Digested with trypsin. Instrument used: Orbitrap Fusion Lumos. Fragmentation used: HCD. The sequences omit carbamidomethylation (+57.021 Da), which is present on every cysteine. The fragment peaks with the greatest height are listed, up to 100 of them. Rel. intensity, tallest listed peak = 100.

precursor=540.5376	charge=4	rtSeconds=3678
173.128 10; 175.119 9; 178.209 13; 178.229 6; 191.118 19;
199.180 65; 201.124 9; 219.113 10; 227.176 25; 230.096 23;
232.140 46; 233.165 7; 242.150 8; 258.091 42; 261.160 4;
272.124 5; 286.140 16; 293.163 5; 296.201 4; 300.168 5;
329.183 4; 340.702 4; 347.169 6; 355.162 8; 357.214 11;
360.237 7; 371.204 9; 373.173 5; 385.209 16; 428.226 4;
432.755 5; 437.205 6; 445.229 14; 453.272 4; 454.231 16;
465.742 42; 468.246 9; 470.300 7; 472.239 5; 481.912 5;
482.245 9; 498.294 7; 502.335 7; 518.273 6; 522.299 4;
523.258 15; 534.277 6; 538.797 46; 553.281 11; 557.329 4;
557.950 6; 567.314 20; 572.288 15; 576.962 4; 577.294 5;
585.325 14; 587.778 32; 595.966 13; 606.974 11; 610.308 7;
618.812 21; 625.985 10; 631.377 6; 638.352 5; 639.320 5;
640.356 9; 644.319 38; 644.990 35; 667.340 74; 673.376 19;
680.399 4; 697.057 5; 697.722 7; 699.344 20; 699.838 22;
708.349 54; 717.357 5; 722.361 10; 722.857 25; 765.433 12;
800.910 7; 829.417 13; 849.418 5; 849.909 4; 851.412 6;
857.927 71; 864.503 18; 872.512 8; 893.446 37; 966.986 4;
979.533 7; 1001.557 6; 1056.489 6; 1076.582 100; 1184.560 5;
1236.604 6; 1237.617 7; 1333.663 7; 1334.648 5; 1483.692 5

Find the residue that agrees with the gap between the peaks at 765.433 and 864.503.
Delta = 99.070; match: valine (V) (residue mass 99.068).

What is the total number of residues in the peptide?
Number of residues: 18.

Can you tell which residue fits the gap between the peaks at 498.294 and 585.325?
The spacing comes out at 87.031. That corresponds to serine (S), residue mass 87.032.

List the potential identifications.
{"LGDVISIQPCPDVK[GG]YGKR": "90%", "LGDVISIQPCPDVKYGK[GG]R": "10%"}

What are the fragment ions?
175.119 y1 | 360.237 y3 | 765.433 y5 | 864.503 y6 | 432.755 y6²⁺ | 979.533 y7 | 1076.582 y8 | 538.797 y8²⁺ | 1236.604 y9 | 618.812 y9²⁺ | 1333.663 y10 | 667.340 y10²⁺ | 445.229 y10³⁺ | 286.140 b3 | 385.209 b4 | 498.294 b5 | 585.325 b6 | 722.361 y11-H2O²⁺ | 722.857 y11-NH3²⁺ | 567.314 b6-H2O | 680.399 b7-H2O | 357.214 a4 | 470.300 a5 | 557.329 a6 | 272.124 int GDV | 329.183 int SIQ | 717.357 int PDVK[GG]Y | 1237.617 y9 iso1

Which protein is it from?
Transitional endoplasmic reticulum ATPase (VCP, P55072), residues 96 to 113.

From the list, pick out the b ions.
b3, b4, b5 and b6.

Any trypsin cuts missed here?
After K17; 1 in total.

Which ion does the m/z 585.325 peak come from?
m/z: 585.325 | Ion: b6 | Description: the first 6 residues (LGDVIS), charge 1+